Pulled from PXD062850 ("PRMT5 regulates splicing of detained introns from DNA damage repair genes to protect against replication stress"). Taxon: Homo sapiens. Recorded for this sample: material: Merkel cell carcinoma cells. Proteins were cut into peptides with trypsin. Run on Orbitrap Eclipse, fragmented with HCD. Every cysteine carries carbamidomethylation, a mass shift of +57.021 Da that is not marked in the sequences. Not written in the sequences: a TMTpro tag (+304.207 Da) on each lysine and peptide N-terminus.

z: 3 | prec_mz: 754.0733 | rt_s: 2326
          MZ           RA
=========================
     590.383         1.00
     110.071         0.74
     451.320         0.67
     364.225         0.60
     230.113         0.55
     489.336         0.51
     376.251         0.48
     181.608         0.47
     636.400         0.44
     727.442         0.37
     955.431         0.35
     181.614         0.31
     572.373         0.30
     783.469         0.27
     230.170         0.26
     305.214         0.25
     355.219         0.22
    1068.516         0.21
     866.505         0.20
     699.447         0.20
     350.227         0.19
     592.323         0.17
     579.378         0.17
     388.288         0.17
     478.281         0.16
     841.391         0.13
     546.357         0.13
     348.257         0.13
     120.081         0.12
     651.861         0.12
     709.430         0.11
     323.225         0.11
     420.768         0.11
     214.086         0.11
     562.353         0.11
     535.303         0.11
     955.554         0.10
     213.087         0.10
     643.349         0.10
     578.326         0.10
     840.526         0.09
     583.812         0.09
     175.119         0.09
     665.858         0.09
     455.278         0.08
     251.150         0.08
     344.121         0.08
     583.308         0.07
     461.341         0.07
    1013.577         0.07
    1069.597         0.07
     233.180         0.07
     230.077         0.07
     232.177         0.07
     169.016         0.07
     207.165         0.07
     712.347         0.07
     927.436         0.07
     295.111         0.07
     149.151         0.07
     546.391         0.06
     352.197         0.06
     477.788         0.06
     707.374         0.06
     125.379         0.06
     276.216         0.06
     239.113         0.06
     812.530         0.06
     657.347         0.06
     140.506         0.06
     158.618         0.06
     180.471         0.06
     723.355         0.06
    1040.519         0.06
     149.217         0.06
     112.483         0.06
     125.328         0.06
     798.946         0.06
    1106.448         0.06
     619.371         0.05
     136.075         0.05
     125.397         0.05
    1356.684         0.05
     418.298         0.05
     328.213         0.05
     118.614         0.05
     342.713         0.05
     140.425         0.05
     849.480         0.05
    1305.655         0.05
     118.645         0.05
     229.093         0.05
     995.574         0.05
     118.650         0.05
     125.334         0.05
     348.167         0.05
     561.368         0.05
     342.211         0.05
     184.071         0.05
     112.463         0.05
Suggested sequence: AITHLN(+0.98)NNFM(+15.99)FGQK
Chance of being right: 0.98
Elemental formula: C89[13C]14H160N22[15N]4O28S
Monoisotopic mass: 2259.1967 Da
Precursor error: +0.6 ppm
Share of listed intensity explained: 60%
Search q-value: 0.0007
Protein's organism: Homo sapiens
Neutral mass: 2259.198 Da
Order not fixed by the main ion series: none
Assigned peaks: {"b(3)": 590.383, "immonium H": 110.071, "y(1)": 451.320, "b(4)^2": 364.225, "b(2)": 489.336, "b(1)": 376.251, "y(3)": 636.400, "b(4)": 727.442, "b(3)-H2O": 572.373, "y(4)": 783.469, "cleaved tag": 305.214, "b(4)-H2O^2": 355.219, "y(5)-CH4SO": 866.505, "a(4)": 699.447, "b(8)^2": 592.323, "y(2)": 579.378, "b(6)^2": 478.281, "a(1)": 348.257, "immonium F": 120.081, "b(4)-H2O": 709.430, "b(5)^2": 420.768, "y(2)-NH3": 562.353, "b(7)^2": 535.303, "b(6)": 955.554, "b(5)": 840.526, "b(8)-NH3^2": 583.812, "b(9)^2": 665.858, "internal HL": 251.150, "internal N(+0.98)NN": 344.121, "a(2)": 461.341, "y(6)-CH4SO": 1013.577, "b(7)": 1069.597, "internal N(+0.98)N": 230.077, "internal FM(+15.99)": 295.111, "internal ITH": 352.197, "internal TH": 239.113, "a(5)": 812.530, "b(9)-NH3^2": 657.347, "y(3)-NH3": 619.371, "y(9)-CH4SO": 1356.684, "y(8)": 1305.655, "internal NN": 229.093, "y(2)-H2O": 561.368}